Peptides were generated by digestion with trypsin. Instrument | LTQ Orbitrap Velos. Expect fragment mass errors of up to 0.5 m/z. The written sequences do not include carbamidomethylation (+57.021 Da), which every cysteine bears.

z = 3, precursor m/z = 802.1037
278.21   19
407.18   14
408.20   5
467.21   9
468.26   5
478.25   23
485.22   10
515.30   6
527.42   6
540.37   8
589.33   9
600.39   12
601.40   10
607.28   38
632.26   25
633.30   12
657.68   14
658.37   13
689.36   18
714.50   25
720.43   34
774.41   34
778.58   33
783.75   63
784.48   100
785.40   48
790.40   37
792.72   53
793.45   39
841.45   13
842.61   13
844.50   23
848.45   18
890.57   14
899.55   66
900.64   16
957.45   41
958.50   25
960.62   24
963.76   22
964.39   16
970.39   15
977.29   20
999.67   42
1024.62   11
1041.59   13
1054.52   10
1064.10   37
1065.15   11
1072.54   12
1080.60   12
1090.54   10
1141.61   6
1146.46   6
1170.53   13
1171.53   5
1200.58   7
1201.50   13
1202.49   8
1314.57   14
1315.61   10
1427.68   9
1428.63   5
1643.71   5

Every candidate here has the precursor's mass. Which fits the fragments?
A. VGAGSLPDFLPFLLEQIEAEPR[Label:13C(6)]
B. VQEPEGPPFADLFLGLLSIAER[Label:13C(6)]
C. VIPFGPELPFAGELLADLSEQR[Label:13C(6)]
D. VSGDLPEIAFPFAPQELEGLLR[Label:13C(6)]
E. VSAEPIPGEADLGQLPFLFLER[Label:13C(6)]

Candidate A: VGAGSLPDFLPFLLEQIEAEPR[Label:13C(6)]. Looking at matched b and y ions, we get 16 for A, 3 for B, 0 for C, 3 for D and 1 for E.

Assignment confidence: 0.99
Fragment matches: 899.55 = b17++, 999.67 = b19++, 957.45 = b10, 607.28 = y5, 1064.10 = b20++, 720.43 = y6, 714.50 = b14++, 958.50 = b10 13C, 960.62 = y16++, 478.25 = y4, 844.50 = b9, 278.21 = y2, 848.45 = y7, 964.39 = b18++, 657.68 = b13++, 407.18 = y3, 1314.57 = b13, 890.57 = b17-H2O++, 1201.50 = b12, 1072.54 = y9-H2O, 485.22 = b6, 1054.52 = b11, 1090.54 = y9, 1315.61 = b13 13C, 1427.68 = b14, 589.33 = y5-H2O, 467.21 = b6-H2O, 1202.49 = b12 13C, 408.20 = y3 13C, 1428.63 = b14 13C